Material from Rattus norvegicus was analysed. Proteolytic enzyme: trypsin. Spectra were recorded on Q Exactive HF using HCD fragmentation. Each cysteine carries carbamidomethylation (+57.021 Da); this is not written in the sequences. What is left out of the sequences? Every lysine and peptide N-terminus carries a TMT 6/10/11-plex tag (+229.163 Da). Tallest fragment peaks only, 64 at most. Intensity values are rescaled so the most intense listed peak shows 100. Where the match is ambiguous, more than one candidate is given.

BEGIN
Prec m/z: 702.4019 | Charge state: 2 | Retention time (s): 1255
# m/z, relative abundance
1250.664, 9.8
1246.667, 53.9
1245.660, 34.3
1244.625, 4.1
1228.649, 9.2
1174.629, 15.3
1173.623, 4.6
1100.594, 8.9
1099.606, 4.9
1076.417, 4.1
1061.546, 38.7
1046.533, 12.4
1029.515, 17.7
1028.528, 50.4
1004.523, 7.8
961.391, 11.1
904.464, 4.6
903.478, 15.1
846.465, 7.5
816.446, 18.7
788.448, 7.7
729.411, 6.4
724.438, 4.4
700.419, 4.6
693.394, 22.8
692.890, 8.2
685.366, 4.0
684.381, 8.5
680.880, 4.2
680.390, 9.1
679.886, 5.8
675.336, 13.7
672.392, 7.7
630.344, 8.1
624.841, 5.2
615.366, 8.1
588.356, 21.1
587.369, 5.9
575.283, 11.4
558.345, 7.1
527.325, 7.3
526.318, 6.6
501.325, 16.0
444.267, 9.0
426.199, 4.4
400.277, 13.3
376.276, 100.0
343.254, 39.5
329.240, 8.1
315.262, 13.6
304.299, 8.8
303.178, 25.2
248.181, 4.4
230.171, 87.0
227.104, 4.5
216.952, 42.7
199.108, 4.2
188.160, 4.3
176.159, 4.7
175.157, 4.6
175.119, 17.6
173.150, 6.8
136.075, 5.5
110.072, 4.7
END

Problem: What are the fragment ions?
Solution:
m/z 230.17: whole tag
m/z 315.26: a1
m/z 343.25: b1
m/z 376.28: y1
m/z 400.28: b2
m/z 501.33: b3
m/z 558.35: b4
m/z 587.37: a5
m/z 588.36: y3
m/z 615.37: b5
m/z 672.39: b6
m/z 693.39: precursor-H2O(2+)
m/z 729.41: b7
m/z 788.45: a8
m/z 816.45: b8
m/z 846.47: y7
m/z 903.48: y8
m/z 1004.52: y9
m/z 1028.53: b10
m/z 1061.55: y10

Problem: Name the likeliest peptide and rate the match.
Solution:
#1 LGTGGGGSPDK	very high

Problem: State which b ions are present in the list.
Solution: b1, b2, b3, b4, b5, b6, b7, b8 and b10.

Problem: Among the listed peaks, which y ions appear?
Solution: y1, y3, y7, y8, y9 and y10.

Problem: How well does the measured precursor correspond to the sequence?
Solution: The calculated value is m/z 702.3984, and the resulting error is +5.0 ppm.